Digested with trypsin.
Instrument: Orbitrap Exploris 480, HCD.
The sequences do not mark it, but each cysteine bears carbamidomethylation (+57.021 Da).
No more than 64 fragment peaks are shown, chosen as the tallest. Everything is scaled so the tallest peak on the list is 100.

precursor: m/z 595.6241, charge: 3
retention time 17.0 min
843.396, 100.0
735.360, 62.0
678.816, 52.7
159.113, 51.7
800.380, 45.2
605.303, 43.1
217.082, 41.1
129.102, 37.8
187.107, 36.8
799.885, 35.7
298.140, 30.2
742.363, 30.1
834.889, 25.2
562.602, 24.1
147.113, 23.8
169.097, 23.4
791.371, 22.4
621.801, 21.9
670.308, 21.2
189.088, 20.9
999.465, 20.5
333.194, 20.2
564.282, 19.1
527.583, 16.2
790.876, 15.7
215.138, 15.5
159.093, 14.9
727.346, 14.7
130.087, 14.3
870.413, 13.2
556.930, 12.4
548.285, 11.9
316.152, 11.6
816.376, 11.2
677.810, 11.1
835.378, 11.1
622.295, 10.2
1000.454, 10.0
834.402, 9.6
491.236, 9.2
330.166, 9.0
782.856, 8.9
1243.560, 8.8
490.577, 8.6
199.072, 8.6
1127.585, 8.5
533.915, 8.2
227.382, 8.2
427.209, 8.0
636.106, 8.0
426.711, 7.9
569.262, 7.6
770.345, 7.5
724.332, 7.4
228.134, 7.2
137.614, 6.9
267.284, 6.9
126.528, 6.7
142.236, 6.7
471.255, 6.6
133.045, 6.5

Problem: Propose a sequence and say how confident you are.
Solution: VSELNDKEQHGSQWK
Probability correct: 0.99

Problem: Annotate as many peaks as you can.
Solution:
843.396: y14 2+
735.360: y12 2+
678.816: y11 2+
159.113: a2
800.380: y13 2+ isotope
605.303: y5
217.082: int. SE
129.102: y1-H2O
187.107: b2
799.885: y13 2+
298.140: b3-H2O
742.363: y6
834.889: y14-NH3 2+
562.602: y14 3+
147.113: y1
169.097: b2-H2O
791.371: y13-NH3 2+
621.801: y10 2+
670.308: y11-NH3 2+
189.088: int. SE-CO
999.465: y8
333.194: y2
564.282: y9 2+
790.876: y13-H2O 2+
159.093: imm W
130.087: y1-NH3
870.413: y7
548.285: y4
316.152: b3
834.402: y14-H2O 2+
491.236: y8-H2O 2+
330.166: int. SEL
490.577: y12 3+
199.072: int. SE-H2O
427.209: y7-NH3 2+
426.711: y7-H2O 2+
228.134: int. LN
471.255: int. LNDK